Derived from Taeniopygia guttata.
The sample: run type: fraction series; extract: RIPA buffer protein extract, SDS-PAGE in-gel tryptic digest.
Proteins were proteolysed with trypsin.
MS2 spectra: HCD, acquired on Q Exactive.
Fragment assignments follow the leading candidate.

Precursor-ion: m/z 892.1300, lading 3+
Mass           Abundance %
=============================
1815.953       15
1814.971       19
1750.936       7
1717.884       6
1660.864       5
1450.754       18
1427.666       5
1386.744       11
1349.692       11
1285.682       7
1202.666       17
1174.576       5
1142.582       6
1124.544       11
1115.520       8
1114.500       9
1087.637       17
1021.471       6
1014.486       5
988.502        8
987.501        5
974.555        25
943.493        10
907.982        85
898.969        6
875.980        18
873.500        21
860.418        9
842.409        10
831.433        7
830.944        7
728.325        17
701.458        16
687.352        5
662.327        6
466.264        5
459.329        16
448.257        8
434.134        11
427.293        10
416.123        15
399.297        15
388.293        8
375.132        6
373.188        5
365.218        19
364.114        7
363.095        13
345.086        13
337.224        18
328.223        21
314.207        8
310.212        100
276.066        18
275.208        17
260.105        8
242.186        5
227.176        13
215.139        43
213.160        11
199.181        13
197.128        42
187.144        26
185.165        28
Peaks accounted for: 275.208 = y2, 388.293 = y3, 459.329 = y4, 701.458 = y6, 873.500 = y8, 974.555 = y9, 1087.637 = y10, 1202.666 = y11, 1349.692 = y12, 1450.754 = y13, 1660.864 = y15, 830.944 = y15++, 1717.884 = y16, 1814.971 = y17, 907.982 = y17++, 943.493 = y18++, 1124.544 = y21++, 215.139 = b2, 328.223 = b3, 427.293 = b4, 860.418 = b8, 1014.486 = b10, 1386.744 = y13-CH4SO, 875.980 = y17-CH4SO++, 898.969 = y17-H2O++, 1115.520 = y21-H2O++, 197.128 = b2-H2O, 310.212 = b3-H2O, 842.409 = b8-H2O, 187.144 = a2, 399.297 = a4, 185.165 = int LV-CO, 213.160 = int LV, 242.186 = int LK, 260.105 = int VC(cam), 276.066 = int C(cam)D, 314.207 = int TLV, 345.086 = int C(cam)DS-H2O, 363.095 = int C(cam)DS, 364.114 = int TM(ox)D, 365.218 = int PGPI, 373.188 = int LVC(cam), 375.132 = int VC(cam)D, 434.134 = int C(cam)DSA, 466.264 = int PGPIT
Top hit: LTLVC(cam)DSAPGPITM(ox)DLTGDLEALKK
Posterior probability: 99%
Could also be: n/a
Formula: C115H196N28O40S2
Explained intensity: 82%
Source protein: protein disulfide-isomerase (ERP27, H0ZFZ7)
Residues: 71-95
Measured neutral mass: 2673.368 Da